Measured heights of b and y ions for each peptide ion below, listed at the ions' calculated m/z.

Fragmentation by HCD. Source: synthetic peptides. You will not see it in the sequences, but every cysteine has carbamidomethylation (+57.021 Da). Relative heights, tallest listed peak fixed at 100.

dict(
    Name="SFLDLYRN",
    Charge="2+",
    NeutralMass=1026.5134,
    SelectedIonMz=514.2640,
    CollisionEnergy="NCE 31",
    mz=np.array([133.061,235.108,289.162,348.192,397.214,452.225,463.219,565.309,680.336,793.420,895.467,940.489]),
    RelativeIntensity=np.array([2,62,7,3,2,25,5,46,91,100,2,2]),
    ion=["y1","b2","y2","b3","y6^2","y3","b4","y4","y5","y6","b7","y7"]
)

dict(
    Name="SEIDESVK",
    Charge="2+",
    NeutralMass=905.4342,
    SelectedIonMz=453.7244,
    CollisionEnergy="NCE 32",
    mz=np.array([147.113,217.082,246.181,330.166,333.213,445.193,462.256,577.283,690.367,819.409]),
    RelativeIntensity=np.array([16,64,13,2,24,11,32,66,100,8]),
    ion=["y1","b2","y2","b3","y3","b4","y4","y5","y6","y7"]
)

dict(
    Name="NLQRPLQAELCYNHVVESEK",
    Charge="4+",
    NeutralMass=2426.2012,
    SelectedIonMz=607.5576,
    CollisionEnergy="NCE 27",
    mz=np.array([147.113,228.134,356.193,361.719,363.187,425.748,461.267,471.238,492.230,512.294,525.788,552.770,591.298,632.785,689.327,722.431,734.032,753.848,771.727,789.367,827.426,850.489,853.396,941.469,958.465,968.497,1264.563]),
    RelativeIntensity=np.array([6,13,2,1,3,6,2,2,2,2,1,3,3,7,13,2,100,9,9,22,3,1,2,1,2,1,1]),
    ion=["y1","b2","b3","b6^2","y3","b7^2","b8^2","y8^2","y4","b4","b9^2","y9^2","y5","y10^2","y11^2","b6","y18^3","y12^2","y19^3","y13^2","y7","b7","y14^2","y8","y16^2","b16^2","y10"]
)

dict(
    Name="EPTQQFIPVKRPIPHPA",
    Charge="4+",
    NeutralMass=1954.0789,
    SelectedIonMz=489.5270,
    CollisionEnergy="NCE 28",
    mz=np.array([187.108,371.229,408.924,421.219,457.947,458.280,500.633,507.814,543.319,556.340,577.002,584.267,612.882,686.417,731.336,750.446]),
    RelativeIntensity=np.array([26,20,3,1,2,3,4,3,2,100,6,5,5,4,6,4]),
    ion=["y2","y10^3","y11^3","y4","y12^3","y8^2","y13^3","y9^2","y14^3","y10^2","y15^3","b5","y11^2","y12^2","b6","y13^2"]
)

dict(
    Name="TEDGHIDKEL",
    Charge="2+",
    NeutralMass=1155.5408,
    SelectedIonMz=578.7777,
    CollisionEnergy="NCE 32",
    mz=np.array([132.102,231.098,346.124,389.239,406.219,448.709,463.733,504.266,513.230,540.205,617.350,653.289,754.409,768.316,811.431,896.411,926.458,1025.453,1055.500]),
    RelativeIntensity=np.array([47,100,26,17,17,20,56,26,90,90,35,51,22,74,28,49,79,22,30]),
    ion=["y1","b2","b3","y3","y7^2","b8^2","y8^2","y4","b9^2","b5","y5","b6","y6","b7","y7","b8","y8","b9","y9"]
)

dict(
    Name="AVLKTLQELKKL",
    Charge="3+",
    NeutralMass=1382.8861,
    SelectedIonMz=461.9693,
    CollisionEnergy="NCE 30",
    mz=np.array([132.102,171.113,251.192,260.197,284.197,379.742,388.292,412.292,436.284,486.808,501.376,513.340,550.856,607.398,626.903,630.419,656.932,754.482,758.477,871.561,883.525,972.609,1100.704]),
    RelativeIntensity=np.array([4,32,4,22,2,2,11,1,2,10,7,3,42,100,2,12,12,2,6,4,2,17,2]),
    ion=["y1","b2","y4^2","y2","b3","y6^2","y3","b4","y7^2","y8^2","y4","b5","y9^2","y10^2","b11^2","y5","y11^2","b7","y6","y7","b8","y8","y9"]
)

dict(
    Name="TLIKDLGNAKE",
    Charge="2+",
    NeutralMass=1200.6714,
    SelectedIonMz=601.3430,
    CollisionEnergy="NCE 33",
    mz=np.array([148.060,215.139,276.155,347.193,428.250,461.235,463.769,518.257,527.816,571.345,631.341,684.429,741.451,855.493,926.531,1054.625]),
    RelativeIntensity=np.array([31,19,100,27,4,13,2,77,6,6,98,31,17,21,25,2]),
    ion=["y1","b2","y2","y3","b8^2","y4","b9^2","y5","b10^2","b5","y6","b6","b7","b8","b9","b10"]
)